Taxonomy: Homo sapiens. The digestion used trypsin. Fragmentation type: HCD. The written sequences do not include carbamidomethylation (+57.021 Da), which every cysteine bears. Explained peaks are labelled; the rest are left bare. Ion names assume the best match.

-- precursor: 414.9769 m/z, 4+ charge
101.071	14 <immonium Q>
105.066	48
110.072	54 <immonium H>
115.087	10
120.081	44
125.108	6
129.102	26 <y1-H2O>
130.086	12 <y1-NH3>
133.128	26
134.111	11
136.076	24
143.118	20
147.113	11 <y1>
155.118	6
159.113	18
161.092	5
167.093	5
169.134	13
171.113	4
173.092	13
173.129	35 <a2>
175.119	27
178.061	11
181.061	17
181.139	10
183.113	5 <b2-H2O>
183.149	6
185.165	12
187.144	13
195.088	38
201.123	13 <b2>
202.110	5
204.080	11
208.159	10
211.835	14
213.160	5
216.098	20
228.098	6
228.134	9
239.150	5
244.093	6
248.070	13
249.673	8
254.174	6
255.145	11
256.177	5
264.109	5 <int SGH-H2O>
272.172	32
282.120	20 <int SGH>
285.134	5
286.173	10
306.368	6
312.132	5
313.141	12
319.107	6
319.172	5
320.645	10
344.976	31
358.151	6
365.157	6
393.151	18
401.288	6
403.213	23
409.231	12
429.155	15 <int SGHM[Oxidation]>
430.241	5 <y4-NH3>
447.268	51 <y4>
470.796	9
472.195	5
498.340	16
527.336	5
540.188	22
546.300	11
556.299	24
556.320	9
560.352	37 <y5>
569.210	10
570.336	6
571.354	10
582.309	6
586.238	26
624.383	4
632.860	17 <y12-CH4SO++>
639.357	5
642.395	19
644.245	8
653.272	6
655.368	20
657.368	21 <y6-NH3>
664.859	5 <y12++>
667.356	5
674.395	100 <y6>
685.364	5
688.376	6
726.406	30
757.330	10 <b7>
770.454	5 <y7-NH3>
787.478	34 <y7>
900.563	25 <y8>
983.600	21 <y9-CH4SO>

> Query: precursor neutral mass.
The neutral mass is 1655.878 Da, from (m/z − 1.00728) × 4.

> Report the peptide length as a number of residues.
A total of 15 residues.

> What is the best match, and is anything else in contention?
1. LSQSGHM[Oxidation]LLNLSRGK | near certain

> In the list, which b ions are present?
b2 and b7.